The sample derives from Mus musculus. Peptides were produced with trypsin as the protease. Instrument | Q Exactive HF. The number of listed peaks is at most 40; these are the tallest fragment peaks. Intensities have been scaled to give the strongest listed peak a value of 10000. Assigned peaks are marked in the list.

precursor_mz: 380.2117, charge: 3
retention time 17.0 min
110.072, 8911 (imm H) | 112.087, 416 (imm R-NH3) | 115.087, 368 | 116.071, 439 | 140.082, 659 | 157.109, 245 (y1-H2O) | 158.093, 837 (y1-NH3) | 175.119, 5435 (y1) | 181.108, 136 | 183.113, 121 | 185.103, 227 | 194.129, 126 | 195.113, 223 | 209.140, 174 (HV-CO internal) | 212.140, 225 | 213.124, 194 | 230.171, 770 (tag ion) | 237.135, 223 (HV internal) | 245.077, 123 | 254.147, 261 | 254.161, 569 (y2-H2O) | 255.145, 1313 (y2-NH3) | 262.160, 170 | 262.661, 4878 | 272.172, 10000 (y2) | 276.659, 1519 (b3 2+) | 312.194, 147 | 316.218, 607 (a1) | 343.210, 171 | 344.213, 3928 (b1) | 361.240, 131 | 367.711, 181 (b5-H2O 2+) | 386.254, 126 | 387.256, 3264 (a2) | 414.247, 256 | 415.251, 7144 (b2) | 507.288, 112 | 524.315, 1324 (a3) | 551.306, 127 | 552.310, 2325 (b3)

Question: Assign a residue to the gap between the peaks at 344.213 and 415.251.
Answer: gap=71.038; residue=alanine (A); residue mass=71.037

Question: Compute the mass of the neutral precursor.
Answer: 1137.613 Da, which is the difference m/z − 1.00728 multiplied by 3.

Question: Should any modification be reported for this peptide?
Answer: Yes, it carries a TMT 6/10/11-plex tag on the N-terminus.

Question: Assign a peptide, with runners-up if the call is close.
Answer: [+229.1629]-NAHVTDPR - 98%

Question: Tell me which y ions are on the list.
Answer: y1 and y2.

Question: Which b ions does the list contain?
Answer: b1, b2 and b3.

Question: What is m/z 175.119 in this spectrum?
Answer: m/z 175.119 is y1: the last residue (R), charge 1+.